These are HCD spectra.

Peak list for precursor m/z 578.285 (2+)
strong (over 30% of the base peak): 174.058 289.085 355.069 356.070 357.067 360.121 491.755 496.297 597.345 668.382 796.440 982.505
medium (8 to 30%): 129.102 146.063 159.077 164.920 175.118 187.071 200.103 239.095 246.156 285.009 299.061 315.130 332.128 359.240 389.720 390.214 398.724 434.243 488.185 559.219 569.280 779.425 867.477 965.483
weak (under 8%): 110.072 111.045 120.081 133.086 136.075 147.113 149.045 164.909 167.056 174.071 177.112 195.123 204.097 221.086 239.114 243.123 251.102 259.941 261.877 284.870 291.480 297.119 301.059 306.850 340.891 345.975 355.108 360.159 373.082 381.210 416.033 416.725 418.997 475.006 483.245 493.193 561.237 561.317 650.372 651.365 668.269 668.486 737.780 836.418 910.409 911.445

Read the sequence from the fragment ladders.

For precursor m/z 578.285 and charge 2+: neutral mass 1154.555 Da.

From a start of water plus a proton (19.018), the y ions read from the C-terminal end:
y1 175.118: +156.100 = R
y2 246.156: +71.038 = A
y3 359.240: +113.084 = L/I
y4 496.297: +137.057 = H
y5 597.345: +101.048 = T
y6 668.382: +71.037 = A
y7 796.440: +128.058 = Q
y8 867.477: +71.037 = A
y9 982.505: +115.028 = D
Between the last y ion and the whole peptide (MH+): 173.06 = M with the terminal +42.01

From the N-terminus, the b series, with one proton (1.007) as its origin:
b1 174.058: +173.051 = M with the terminal +42.01
b2 289.085: +115.027 = D
b3 360.121: +71.036 = A
b4 488.185: +128.064 = Q
b5 559.219: +71.034 = A
b 910.409: +351.190 = a stretch that the mass alone does not identify
From the final b ion to the whole peptide (MH+ minus water): 227.14 = possibly A + R, or L/I + N, or Q + V

For the matched peptide, [Acetyl]-MDAQATHLAR, the calculated mass is 1154.550 Da. Note that the steps do not separate L from I.

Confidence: 99%
Peak identities:
H immonium 110.072
a_1 146.063
int(DA-CO) 159.077
b_1 174.058
y_1 175.118
int(DA) 187.071
int(AQ) 200.103
int(TH) 239.114
y_2 246.156
b_2 289.085
int(DAQ) 315.130
a_3 332.128
y_3 359.240
b_3 360.121
y_7-H2O²⁺ 389.720
y_7-NH3²⁺ 390.214
y_7²⁺ 398.724
y_8²⁺ 434.243
y_9-NH3²⁺ 483.245
b_4 488.185
y_9²⁺ 491.755
y_4 496.297
b_5 559.219
p-H2O²⁺ 569.280
y_5 597.345
y_6-H2O 650.372
y_6 668.382
y_7 796.440
y_8 867.477
b_8 910.409
y_9-NH3 965.483
y_9 982.505